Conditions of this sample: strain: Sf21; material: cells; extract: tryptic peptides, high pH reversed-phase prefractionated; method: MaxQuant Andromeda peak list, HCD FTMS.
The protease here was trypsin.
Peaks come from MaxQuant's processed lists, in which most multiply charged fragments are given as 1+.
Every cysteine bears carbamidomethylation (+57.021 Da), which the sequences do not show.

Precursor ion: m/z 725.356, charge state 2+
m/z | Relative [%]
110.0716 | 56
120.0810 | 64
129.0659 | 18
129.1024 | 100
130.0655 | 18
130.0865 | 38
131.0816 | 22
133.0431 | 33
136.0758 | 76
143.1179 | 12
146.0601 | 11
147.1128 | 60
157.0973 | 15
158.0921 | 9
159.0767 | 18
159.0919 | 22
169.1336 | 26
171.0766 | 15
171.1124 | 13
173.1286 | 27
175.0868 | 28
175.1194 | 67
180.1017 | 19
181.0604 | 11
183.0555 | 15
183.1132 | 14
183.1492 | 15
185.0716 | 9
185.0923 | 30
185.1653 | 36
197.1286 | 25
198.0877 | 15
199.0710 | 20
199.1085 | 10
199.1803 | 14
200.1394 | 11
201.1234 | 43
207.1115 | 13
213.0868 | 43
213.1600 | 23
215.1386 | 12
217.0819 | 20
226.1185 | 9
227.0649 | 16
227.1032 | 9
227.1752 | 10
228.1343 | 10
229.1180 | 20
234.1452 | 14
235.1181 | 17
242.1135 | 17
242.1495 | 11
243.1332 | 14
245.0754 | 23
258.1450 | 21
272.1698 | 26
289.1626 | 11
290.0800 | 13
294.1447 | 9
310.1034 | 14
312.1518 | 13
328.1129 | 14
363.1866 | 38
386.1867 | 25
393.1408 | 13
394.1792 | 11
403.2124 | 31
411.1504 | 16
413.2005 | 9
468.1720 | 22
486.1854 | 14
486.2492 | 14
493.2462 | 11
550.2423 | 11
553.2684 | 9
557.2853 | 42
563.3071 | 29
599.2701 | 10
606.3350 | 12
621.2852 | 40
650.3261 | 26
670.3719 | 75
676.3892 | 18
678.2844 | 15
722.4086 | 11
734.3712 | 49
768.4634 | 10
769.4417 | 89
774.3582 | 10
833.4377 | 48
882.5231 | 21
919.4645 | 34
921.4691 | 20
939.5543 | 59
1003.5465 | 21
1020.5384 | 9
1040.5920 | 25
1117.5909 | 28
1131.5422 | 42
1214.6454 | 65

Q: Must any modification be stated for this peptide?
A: Yes. Modification entry: oxidation on M10.

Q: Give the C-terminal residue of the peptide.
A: R, arginine.

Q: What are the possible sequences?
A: EDTTGLVLAM[Oxidation]PMR
How sure: almost certain

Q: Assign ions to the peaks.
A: [(769.4417, "y7-CH4SO+"), (670.3719, "y6-CH4SO+"), (175.1194, "y1+"), (734.3712, "y6+"), (833.4377, "y7+"), (557.2853, "y5-CH4SO+"), (621.2852, "y5+"), (403.2124, "y3+"), (1040.5920, "y10-CH4SO+"), (386.1867, "y3-NH3+"), (245.0754, "b2+"), (882.5231, "y8-CH4SO+"), (1003.5465, "y9+"), (217.0819, "a2+"), (227.0649, "b2-H2O+"), (486.2492, "y4-CH4SO+"), (328.1129, "b3-H2O+"), (486.1854, "b5-H2O+"), (550.2423, "y4+"), (599.2701, "b6-H2O+"), (158.0921, "y1-NH3+")]